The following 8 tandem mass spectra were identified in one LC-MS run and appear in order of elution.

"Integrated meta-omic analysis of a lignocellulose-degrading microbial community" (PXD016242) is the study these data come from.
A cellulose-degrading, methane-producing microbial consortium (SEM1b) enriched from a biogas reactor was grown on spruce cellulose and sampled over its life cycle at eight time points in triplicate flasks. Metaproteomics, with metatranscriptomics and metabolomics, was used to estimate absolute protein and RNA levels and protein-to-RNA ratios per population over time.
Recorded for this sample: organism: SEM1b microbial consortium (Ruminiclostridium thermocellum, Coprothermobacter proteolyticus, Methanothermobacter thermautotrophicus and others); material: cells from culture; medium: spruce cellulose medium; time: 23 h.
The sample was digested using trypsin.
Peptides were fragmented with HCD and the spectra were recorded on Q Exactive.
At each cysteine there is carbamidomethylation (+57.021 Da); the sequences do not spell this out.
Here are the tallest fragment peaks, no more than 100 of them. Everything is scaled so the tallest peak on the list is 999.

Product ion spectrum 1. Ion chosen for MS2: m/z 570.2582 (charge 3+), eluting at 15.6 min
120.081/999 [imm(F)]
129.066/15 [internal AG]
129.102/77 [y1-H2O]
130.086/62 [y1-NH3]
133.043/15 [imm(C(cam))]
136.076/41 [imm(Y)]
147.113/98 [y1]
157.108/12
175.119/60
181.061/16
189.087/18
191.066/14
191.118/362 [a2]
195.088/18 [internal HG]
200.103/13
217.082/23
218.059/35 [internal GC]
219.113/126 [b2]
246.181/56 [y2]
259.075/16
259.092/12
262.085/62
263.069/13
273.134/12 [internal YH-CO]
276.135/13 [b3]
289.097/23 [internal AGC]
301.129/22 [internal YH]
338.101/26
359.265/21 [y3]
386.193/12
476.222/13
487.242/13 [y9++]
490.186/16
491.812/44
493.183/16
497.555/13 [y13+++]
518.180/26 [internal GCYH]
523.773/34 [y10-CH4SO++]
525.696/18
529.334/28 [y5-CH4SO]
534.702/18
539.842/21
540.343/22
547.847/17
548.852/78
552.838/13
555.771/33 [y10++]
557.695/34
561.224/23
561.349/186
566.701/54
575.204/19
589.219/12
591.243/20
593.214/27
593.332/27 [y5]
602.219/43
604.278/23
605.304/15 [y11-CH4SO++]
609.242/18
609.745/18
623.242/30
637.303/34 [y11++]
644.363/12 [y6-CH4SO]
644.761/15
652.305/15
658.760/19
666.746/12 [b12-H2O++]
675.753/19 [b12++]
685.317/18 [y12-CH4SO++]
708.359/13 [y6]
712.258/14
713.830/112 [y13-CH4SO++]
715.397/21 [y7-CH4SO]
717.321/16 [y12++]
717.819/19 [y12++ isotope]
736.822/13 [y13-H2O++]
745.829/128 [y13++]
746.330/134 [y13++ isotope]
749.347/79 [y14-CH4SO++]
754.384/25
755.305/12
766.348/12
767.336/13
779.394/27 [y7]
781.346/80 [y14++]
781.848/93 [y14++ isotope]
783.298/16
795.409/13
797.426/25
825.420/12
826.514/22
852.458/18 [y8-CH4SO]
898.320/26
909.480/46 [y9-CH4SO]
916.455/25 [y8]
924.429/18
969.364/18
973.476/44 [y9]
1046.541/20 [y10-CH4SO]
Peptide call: FAGCYHGHADSM(ox)LVK
Estimated confidence: near certain, 99%
Chemical formula: C74H109N21O22S2 | Source protein: Glutamate-1-semialdehyde 2,1-aminomutase (hemL, A3DIF3) | Protein's organism: Acetivibrio thermocellus | Stretches of unproven order: S11-M12

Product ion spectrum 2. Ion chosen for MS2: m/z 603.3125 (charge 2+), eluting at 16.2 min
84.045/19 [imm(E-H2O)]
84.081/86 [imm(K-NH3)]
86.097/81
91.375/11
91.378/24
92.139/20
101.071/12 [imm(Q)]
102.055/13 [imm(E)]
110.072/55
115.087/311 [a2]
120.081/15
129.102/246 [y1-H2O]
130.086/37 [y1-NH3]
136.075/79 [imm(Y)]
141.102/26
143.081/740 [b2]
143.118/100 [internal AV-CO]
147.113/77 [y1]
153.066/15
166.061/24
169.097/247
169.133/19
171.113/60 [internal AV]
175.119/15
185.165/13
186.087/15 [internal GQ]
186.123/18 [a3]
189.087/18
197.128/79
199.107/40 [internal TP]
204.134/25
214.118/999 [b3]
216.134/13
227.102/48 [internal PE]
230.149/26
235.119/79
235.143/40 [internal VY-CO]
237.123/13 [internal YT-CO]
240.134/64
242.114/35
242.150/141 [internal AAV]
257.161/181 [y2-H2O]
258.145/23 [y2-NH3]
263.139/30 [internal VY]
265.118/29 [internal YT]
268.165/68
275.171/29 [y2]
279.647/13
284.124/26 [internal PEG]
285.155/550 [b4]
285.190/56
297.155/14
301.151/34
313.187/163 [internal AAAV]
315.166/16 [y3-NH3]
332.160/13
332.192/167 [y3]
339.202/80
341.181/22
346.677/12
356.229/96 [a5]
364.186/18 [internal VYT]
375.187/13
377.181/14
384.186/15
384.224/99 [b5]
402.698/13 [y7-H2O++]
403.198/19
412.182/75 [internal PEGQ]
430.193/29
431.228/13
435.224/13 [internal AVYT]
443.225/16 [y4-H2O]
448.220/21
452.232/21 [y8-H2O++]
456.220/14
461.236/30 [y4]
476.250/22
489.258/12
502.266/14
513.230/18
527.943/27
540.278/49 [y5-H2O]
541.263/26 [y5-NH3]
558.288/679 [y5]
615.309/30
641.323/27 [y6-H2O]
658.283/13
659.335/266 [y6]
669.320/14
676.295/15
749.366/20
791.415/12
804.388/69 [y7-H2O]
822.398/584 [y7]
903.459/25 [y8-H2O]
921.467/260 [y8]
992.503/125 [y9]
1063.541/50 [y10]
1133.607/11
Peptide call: AAAAVYTPEGQK
Estimated confidence: near certain, 99%
Chemical formula: C53H84N14O18 | Source protein: LL-diaminopimelate aminotransferase (dapL, A3DK17) | Protein's organism: Acetivibrio thermocellus | Stretches of unproven order: none

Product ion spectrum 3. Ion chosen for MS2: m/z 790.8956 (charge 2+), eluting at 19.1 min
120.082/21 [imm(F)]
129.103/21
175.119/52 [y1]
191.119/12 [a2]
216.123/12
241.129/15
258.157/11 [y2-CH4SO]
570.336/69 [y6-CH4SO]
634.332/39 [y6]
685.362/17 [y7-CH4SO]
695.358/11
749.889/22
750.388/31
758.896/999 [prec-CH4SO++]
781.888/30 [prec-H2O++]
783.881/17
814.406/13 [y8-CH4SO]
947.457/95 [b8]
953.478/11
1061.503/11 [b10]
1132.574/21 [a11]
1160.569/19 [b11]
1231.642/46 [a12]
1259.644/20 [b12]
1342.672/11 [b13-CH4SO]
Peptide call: FAQSLREDGGVVM(ox)R
Estimated confidence: very likely, 90%
Chemical formula: C66H109N21O22S | Source protein: Fatty acid/phospholipid synthesis protein PlsX (plsX1, B5Y749) | Protein's organism: Coprothermobacter proteolyticus | Stretches of unproven order: F1-D8

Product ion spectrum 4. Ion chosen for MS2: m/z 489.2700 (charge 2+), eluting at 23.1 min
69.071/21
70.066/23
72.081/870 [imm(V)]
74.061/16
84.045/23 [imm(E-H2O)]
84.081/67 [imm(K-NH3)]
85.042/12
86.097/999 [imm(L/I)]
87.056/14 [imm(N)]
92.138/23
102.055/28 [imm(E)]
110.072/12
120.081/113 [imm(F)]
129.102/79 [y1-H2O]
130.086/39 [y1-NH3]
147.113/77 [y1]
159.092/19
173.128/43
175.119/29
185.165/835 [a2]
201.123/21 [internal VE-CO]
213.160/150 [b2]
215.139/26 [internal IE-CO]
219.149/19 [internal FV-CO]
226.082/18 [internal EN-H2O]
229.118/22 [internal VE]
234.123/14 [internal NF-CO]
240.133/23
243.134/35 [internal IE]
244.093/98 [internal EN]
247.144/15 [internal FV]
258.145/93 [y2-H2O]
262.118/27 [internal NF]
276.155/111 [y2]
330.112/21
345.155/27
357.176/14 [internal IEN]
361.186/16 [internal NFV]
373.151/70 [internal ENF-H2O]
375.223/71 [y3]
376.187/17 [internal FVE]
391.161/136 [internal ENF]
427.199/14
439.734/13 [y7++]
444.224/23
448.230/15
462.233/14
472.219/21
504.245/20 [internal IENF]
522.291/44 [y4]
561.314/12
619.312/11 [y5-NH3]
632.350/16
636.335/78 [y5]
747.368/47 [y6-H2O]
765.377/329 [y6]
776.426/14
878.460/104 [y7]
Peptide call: VIENFVEK
Estimated confidence: near certain, 99%
Chemical formula: C45H72N10O14 | Source protein: phosphoserine transaminase (Cthe_0295, A3DC54) | Protein's organism: Acetivibrio thermocellus | Stretches of unproven order: none

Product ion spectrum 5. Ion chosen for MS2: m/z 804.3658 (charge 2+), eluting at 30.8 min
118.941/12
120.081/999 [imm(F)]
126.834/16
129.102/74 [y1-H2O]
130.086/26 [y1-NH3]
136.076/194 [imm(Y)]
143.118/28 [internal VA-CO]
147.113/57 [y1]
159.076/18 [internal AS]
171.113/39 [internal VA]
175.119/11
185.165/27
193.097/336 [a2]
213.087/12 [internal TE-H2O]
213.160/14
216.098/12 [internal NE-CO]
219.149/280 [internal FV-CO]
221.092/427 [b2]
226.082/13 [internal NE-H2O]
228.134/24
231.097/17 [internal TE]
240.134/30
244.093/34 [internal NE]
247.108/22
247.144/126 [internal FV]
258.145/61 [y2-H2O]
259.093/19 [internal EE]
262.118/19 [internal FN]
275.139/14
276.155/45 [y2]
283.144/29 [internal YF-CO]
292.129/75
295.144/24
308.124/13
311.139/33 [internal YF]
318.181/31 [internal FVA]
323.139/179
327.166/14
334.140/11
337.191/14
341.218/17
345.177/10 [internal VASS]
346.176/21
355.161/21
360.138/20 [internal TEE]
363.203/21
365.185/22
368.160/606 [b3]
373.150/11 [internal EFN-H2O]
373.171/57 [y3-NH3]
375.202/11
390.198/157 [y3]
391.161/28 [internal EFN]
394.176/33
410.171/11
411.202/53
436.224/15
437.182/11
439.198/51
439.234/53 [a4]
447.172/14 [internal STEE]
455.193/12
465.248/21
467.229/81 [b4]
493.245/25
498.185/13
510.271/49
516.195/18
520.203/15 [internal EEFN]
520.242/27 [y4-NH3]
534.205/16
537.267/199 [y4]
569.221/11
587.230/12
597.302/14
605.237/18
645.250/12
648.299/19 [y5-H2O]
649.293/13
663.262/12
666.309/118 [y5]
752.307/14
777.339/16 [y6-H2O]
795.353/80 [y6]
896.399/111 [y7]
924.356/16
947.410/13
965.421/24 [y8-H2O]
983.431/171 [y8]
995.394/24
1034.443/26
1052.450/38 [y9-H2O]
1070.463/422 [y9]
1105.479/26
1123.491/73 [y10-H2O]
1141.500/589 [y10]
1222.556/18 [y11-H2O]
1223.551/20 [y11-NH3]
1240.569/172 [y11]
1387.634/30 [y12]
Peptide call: GYFVASSTEEFNEK
Estimated confidence: near certain, 99%
Chemical formula: C72H102N16O26 | Source protein: 5-formaminoimidazole-4-carboxamide-1-(beta)-D-ribofuranosyl 5'-monophosphate synthetase (purP, O27269) | Protein's organism: Methanothermobacter thermautotrophicus | Stretches of unproven order: G1-Y2

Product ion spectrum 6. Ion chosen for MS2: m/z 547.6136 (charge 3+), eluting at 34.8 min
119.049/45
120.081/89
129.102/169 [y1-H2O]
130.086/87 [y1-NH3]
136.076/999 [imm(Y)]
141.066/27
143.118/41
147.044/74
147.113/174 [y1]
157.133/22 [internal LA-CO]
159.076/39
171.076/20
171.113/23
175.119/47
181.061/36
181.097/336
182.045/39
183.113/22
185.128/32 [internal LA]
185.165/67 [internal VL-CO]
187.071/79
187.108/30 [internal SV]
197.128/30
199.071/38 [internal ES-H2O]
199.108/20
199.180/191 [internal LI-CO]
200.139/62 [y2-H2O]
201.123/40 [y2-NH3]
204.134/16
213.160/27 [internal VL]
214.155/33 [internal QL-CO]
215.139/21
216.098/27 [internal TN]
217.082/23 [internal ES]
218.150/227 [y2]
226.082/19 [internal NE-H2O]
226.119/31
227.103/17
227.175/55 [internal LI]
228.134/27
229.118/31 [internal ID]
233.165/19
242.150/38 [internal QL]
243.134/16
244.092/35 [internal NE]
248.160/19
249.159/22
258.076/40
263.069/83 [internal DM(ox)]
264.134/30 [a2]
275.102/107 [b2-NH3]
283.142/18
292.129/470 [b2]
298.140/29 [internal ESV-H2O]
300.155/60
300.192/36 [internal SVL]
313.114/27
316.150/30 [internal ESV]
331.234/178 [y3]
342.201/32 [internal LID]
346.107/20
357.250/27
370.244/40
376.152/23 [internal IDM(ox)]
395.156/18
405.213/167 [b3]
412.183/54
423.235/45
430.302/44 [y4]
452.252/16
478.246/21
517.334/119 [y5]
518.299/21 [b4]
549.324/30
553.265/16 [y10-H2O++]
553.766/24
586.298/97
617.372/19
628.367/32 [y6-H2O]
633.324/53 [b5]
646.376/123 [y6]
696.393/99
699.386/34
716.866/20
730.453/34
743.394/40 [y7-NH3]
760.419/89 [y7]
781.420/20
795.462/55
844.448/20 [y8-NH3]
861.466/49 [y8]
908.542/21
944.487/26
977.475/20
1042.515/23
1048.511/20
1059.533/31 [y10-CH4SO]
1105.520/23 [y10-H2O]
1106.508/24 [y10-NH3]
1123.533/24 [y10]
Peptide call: YQLIDM(ox)TNESVLAK
Estimated confidence: near certain, 99%
Chemical formula: C71H117N17O25S | Source protein: Acetate kinase (ackA, O52594) | Protein's organism: Acetivibrio thermocellus | Stretches of unproven order: Y1-Q2

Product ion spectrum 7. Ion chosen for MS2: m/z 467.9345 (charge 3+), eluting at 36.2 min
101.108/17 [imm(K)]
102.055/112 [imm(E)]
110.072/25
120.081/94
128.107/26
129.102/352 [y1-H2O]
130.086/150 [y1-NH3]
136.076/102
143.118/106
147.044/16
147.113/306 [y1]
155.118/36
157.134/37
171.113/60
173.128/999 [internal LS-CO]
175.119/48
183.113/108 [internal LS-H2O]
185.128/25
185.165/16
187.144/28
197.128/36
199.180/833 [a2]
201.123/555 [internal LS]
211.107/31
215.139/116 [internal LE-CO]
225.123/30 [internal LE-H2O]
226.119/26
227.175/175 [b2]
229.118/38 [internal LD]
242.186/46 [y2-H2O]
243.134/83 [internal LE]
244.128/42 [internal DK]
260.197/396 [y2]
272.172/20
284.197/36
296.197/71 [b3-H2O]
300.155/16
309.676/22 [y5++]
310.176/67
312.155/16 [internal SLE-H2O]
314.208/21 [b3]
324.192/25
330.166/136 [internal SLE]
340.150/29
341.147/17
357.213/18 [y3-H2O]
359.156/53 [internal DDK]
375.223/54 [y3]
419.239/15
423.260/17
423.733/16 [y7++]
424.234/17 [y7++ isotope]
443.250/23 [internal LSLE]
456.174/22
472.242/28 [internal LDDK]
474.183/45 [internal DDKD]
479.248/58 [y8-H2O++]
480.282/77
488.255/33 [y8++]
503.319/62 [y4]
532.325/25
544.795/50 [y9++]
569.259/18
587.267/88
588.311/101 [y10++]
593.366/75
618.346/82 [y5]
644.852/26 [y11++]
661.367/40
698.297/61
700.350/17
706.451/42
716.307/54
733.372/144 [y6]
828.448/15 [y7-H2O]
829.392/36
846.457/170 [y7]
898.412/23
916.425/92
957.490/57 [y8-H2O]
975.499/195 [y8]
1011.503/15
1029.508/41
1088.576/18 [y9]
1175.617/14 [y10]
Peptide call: LLSLELDDKDLK
Estimated confidence: near certain, 99%
Chemical formula: C62H108N14O22 | Source protein: Outer membrane efflux protein (Cthe_1764, A3DGA6) | Protein's organism: Acetivibrio thermocellus | Stretches of unproven order: none

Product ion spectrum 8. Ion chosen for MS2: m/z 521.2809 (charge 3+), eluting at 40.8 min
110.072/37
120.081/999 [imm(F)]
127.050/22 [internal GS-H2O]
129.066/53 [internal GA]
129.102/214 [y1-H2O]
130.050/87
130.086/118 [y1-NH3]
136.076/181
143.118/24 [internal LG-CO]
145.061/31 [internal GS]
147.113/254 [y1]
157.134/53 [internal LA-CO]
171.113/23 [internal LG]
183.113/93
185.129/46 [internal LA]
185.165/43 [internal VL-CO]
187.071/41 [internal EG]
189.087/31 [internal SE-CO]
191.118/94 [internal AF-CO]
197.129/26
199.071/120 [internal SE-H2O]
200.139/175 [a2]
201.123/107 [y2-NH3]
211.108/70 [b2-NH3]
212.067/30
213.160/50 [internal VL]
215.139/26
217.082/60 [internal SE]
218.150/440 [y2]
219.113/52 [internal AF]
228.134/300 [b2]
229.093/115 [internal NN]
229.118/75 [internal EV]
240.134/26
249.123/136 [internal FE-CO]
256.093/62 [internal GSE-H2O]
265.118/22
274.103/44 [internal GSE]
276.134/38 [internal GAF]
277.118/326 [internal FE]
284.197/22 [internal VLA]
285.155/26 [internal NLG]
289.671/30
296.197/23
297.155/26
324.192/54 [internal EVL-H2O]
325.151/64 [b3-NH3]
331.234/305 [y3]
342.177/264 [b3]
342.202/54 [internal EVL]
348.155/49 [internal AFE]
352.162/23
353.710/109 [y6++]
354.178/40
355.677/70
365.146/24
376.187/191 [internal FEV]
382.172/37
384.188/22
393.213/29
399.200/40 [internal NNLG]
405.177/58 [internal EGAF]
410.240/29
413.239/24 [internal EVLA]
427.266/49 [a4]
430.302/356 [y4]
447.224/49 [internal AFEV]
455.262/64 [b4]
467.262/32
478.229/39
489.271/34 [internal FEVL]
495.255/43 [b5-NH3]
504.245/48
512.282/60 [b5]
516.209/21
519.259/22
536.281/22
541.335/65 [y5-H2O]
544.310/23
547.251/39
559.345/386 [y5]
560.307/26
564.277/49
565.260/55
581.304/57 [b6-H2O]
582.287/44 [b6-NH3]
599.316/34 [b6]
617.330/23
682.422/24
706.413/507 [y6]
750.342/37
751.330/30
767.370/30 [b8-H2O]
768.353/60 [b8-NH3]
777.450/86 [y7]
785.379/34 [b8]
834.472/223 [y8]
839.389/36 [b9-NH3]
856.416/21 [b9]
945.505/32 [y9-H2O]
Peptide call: LNNLGSEGAFEVLAK
Estimated confidence: near certain, 99%
Chemical formula: C69H112N18O23 | Source protein: Aminotransferase (COPRO5265_1194, B5Y9Q5) | Protein's organism: Coprothermobacter proteolyticus | Stretches of unproven order: L1-N2